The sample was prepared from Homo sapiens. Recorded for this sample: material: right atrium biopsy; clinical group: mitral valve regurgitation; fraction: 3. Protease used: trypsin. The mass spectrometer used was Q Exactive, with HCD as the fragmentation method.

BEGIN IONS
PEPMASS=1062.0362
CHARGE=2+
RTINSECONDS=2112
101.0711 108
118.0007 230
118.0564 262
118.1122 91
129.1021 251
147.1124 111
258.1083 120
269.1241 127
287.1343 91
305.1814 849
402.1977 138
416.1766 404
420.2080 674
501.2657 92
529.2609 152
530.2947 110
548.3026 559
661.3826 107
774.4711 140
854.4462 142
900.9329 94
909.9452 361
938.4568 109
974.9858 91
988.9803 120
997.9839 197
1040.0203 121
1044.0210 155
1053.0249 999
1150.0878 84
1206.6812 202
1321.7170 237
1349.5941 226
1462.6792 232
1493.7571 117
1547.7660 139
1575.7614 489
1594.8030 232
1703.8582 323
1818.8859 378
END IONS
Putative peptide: GTQEITGDDRFELIKDGTK (firm, 99%)
Modifications: none; Molecular formula: C90H147N25O34; Theoretical neutral mass: 2122.0542 Da; Error: +1.7 ppm; Matched intensity: 87%; Bond coverage: 13 of 18; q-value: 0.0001; Organism: Homo sapiens; Order not shown by the fragments: G1-Q3, G7-D8, R10-E12
Peak assignments: [(101.07, "immonium Q"), (129.10, "y1-H2O"), (147.11, "y1"), (258.11, "QE internal"), (269.12, "b3-H2O"), (287.13, "b3"), (305.18, "y3"), (402.20, "y4-H2O"), (416.18, "b4"), (420.21, "y4"), (501.27, "a5"), (529.26, "b5"), (530.29, "y5-H2O"), (548.30, "y5"), (661.38, "y6"), (774.47, "y7"), (854.45, "y15 2+"), (900.93, "b16-H2O 2+"), (909.95, "b16 2+"), (938.46, "b17 2+"), (988.98, "b18 2+"), (1053.02, "prec-H2O 2+"), (1206.68, "y10"), (1321.72, "y11"), (1349.59, "b12"), (1462.68, "b13"), (1493.76, "y13"), (1547.77, "a14"), (1575.76, "b14"), (1594.80, "y14"), (1703.86, "b15"), (1818.89, "b16")]